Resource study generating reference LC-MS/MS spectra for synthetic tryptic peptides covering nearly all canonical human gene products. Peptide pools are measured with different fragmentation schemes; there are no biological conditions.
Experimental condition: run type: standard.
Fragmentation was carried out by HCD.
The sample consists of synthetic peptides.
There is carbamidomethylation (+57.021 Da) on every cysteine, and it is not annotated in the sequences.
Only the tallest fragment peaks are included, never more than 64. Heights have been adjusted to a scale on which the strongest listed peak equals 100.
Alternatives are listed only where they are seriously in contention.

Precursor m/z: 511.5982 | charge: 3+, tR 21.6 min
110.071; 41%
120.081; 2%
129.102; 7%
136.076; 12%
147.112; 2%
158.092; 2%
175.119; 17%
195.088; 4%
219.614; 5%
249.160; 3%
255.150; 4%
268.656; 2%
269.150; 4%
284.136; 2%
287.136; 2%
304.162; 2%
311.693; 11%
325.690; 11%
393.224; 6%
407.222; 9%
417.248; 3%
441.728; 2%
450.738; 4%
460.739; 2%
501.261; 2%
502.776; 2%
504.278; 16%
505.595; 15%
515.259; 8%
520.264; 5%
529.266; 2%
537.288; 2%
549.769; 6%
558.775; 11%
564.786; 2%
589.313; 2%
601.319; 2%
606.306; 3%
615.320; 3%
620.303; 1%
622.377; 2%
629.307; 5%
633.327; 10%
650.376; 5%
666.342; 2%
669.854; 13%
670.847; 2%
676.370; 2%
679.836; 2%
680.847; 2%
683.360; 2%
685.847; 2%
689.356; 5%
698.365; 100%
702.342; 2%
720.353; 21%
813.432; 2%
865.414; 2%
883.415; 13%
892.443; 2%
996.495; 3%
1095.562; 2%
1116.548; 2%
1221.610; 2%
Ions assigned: 175.119 y1 +R, 304.162 y2 +E, 417.248 y3 +L, 504.278 y4 +S, 720.353 y6 +SE, 883.415 y7 +Y, 996.495 y8 +I, 1095.562 y9 +V, 669.854 y11++ +SR, 698.365 y12++ +G, 195.088 b2 +HG, 219.614 b4++ +SR, 537.288 b5 +V, 269.150 b5++, 650.376 b6 +I, 325.690 b6++, 813.432 b7 +Y, 407.222 b7++, 450.738 b8++ +S, 515.259 b9++ +E, 1116.548 b10 +S, 558.775 b10++, 615.320 b11++ +L, 679.836 b12++ +E, 158.092 y1-NH3, 287.136 y2-NH3, 702.342 y6-H2O, 689.356 y12-H2O++, 520.264 b5-NH3, 441.728 b8-H2O++, 549.769 b10-H2O++, 606.306 b11-H2O++, 622.377 a6, 505.595 precursor-H2O+++, 110.071 immonium H, 136.076 immonium Y
Hits: {"HGSRVIYSESLER": 0.99}
Formula: C65H105N21O22 | Theoretical neutral mass: 1531.7743 Da | Explained intensity: 81% | Backbone bonds with an ion: 11 of 12 | Order not shown by the fragments: S3-R4